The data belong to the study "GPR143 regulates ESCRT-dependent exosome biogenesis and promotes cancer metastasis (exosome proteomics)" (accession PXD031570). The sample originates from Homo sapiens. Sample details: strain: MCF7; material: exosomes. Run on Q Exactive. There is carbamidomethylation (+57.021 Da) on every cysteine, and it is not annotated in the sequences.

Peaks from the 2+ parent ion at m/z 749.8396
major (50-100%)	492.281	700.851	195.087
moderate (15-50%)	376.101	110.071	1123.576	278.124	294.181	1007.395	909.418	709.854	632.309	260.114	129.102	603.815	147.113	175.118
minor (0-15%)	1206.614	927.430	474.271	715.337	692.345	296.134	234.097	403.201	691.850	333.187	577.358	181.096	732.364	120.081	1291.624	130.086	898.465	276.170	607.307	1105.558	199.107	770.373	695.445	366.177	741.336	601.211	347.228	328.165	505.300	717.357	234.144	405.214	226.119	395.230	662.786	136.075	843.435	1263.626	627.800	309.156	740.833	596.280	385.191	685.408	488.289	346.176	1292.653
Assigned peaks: 147.113 y(1) +K, 294.181 y(2) +F, 395.230 y(3) +T, 492.281 y(4) +P, 607.307 y(5) +D, 770.373 y(6) +Y, 898.465 y(7) +K, 1123.576 y(9) +PQ, 195.087 b(2) +HG, 376.101 b(3) +T[Phospho], 601.211 b(5) +PQ, 1007.395 b(8) +KYD, 129.102 y(1)-H2O, 130.086 y(1)-NH3, 276.170 y(2)-H2O, 474.271 y(4)-H2O, 1105.558 y(9)-H2O, 1206.614 y(10)-H3PO4, 603.815 y(10)-H3PO4^2, 1263.626 y(11)-H3PO4, 278.124 b(3)-H3PO4, 909.418 b(8)-H3PO4, 627.800 b(11)-H3PO4^2, 700.851 precursor-H3PO4^2, 740.833 precursor-H2O^2, 181.096 int PT-H2O, 199.107 int PT, 226.119 int PQ, 328.165 int PTF-H2O, 346.176 int PTF, 632.309 int PQKYD, 110.071 H immonium, 120.081 F immonium, 136.075 Y immonium, 741.336 precursor-H2O^2 13C
Proposed peptide: HGT[Phospho]PQKYDPTFK (99%)
PTMs: phosphorylation on T3 | Calculated mass: 1497.6653 Da | Cleavages seen: 9 of 11